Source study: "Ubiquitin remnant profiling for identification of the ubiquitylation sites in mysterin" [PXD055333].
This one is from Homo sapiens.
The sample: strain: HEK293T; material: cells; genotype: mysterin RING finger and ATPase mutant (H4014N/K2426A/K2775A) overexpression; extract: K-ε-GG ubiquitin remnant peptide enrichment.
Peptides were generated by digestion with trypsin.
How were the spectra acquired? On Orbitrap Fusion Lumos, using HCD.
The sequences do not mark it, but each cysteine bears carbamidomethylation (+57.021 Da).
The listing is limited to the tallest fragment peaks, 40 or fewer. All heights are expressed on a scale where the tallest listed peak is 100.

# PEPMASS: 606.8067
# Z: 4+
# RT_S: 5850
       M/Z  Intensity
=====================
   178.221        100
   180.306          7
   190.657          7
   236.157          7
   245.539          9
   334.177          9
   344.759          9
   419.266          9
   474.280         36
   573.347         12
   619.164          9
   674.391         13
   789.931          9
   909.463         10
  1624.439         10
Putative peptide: YGIICMEDLIHEIYTVGK(gg)R
Confidence: 90%
PTMs: a diglycine remnant of ubiquitin on K18; Formula: C107H170N28O32S2; Theoretical neutral mass: 2423.1977 Da; Mass error: -0.0 ppm; Cleavages seen: 5 of 18; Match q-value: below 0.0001; Source protein: Large ribosomal subunit protein uL30 (RPL7, P18124)
What each peak is: 334.18 [b3], 474.28 [y3], 573.35 [y4], 674.39 [y5], 909.46 [y14++]